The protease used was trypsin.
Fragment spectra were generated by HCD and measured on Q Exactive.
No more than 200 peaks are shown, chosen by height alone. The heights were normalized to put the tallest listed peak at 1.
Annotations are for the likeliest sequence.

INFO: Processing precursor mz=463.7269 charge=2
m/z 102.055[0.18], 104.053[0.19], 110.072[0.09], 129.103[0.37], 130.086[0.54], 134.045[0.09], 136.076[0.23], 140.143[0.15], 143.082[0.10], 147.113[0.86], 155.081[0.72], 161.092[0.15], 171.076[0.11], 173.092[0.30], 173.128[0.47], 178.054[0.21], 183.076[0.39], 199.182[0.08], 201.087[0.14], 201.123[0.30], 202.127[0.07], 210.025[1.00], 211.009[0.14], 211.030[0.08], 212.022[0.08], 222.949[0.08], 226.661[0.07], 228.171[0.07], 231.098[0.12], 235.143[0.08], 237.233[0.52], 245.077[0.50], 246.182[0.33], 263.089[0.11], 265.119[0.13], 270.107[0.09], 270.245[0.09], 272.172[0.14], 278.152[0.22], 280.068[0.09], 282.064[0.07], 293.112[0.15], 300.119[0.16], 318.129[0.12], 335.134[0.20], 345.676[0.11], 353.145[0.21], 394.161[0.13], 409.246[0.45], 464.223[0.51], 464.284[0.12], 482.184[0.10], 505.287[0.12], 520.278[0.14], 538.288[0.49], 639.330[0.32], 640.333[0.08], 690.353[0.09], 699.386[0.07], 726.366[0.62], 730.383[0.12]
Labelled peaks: 147.113: y1 +K | 246.182: y2 +V | 409.246: y3 +Y | 538.288: y4 +E | 639.330: y5 +T | 726.366: y6 +S | 201.087: b2 +EA | 129.103: y1-H2O | 130.086: y1-NH3 | 228.171: y2-H2O | 520.278: y4-H2O | 183.076: b2-H2O | 270.107: b3-H2O | 102.055: a1 | 173.092: a2 | 300.119: internal-STE-H2O | 318.129: internal-STE | 394.161: internal-TEY | 136.076: Y immonium | 640.333: y5 iso1
Peptide matches: {"EASTEYVK": "99%"}
Chemical formula: C40H63N9O16 | Intensity explained: 43% | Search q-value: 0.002 | Peptide ends: one end was not made by the enzyme